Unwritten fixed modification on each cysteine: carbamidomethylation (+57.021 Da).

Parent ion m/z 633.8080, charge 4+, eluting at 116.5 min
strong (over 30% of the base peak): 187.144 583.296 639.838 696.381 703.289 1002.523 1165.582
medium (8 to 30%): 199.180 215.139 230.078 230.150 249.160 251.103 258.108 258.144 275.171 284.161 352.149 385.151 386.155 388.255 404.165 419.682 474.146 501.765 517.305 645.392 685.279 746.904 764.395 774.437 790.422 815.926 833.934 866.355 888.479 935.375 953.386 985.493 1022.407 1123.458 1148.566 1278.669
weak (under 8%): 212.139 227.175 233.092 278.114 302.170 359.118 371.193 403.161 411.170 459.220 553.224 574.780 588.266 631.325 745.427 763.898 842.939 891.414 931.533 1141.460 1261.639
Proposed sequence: TKNDEDYSSTILYNNEKELQK - very high
Mods: none | Precursor error: +0.1 ppm | Matched intensity: 83% | Precursor neutral mass: 2531.203 Da | Stretches of unproven order: T1-K2, N3-D4, K17-E18, Q20-K21
Peaks accounted for: 639.838: y10^2+ | 583.296: y9^2+ | 703.289: b6 | 696.381: y11^2+ | 1165.582: y9 | 1002.523: y8 | 187.144: internal TI-CO | 746.904: y12^2+ | 790.422: y13^2+ | 866.355: b7 | 1278.669: y10 | 251.103: internal YS | 888.479: y7 | 230.150: b2 | 833.934: y14^2+ | 501.765: y8^2+ | 215.139: internal TI | 284.161: internal STI-H2O | 1123.458: b10-H2O | 388.255: y3 | 474.146: internal NDED | 1148.566: y9-NH3 | 953.386: b8 | 645.392: y5 | 230.078: internal ND | 985.493: y8-NH3 | 199.180: internal IL-CO | 258.144: y2-NH3 | 352.149: b6^2+ | 1022.407: b9-H2O | 685.279: b6-H2O | 774.437: y6 | 275.171: y2 | 935.375: b8-H2O | 574.780: y9-NH3^2+ | 227.175: internal IL | 371.193: internal ELQ | 278.114: internal YN | 459.220: b4 | 212.139: b2-H2O | 588.266: b5 | 359.118: internal NDE | 1141.460: b10 | 233.092: internal YS-H2O | 302.170: internal STI | 631.325: y10-NH3^2+ | 1261.639: y10-NH3

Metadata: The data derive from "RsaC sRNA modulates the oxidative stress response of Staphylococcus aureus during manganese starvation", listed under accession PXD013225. Taxon: Staphylococcus aureus. Recorded for this sample: material: cytoplasmic proteins; method: label-free nanoLC-MS/MS. The digestion used trypsin.